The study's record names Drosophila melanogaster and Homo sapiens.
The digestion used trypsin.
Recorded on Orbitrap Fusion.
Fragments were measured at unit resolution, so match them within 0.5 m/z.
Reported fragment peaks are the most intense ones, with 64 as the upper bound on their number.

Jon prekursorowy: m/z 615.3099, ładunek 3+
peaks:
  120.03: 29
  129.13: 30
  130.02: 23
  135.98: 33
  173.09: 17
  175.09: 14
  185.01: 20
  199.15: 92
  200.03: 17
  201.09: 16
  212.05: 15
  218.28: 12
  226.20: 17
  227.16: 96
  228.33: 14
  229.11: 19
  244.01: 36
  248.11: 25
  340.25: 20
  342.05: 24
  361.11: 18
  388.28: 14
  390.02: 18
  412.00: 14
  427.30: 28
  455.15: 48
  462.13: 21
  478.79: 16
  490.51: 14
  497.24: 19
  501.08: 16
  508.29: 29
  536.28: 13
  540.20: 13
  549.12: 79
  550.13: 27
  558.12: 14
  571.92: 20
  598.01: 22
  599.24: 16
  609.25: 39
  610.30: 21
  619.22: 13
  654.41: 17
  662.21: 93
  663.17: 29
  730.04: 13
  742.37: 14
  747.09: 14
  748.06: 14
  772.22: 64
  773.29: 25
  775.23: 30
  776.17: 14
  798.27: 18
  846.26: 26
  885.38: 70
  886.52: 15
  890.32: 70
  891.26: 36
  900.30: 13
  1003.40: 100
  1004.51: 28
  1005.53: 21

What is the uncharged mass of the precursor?
Neutral mass = 3 × (m/z − 1.00728) = 1842.908 Da.

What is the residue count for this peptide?
Its length is 15 residues.

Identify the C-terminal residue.
Lysine, K.

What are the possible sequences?
* DQNEEMVILYTFLTK (prob. 99%)

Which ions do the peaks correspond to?
  120.03 immonium F
  135.98 immonium Y
  244.01 b2
  248.11 y2
  361.11 y3
  508.29 y4
  549.12 y9²⁺
  609.25 y5
  742.37 b12²⁺
  772.22 y6
  773.29 y6 isotope
  846.26 b7
  885.38 y7
  886.52 y7 isotope

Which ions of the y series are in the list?
y2, y3, y4, y5, y6, y7 and y9.

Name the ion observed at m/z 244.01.
The peak at m/z 244.01 comes from b2, that is, the first 2 residues (DQ), charge 1+.

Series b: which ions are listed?
b2, b7 and b12.

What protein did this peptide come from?
Histone-lysine N-methyltransferase SETD1 (Set1, Q5LJZ2, Drosophila melanogaster), residues 1335 to 1349.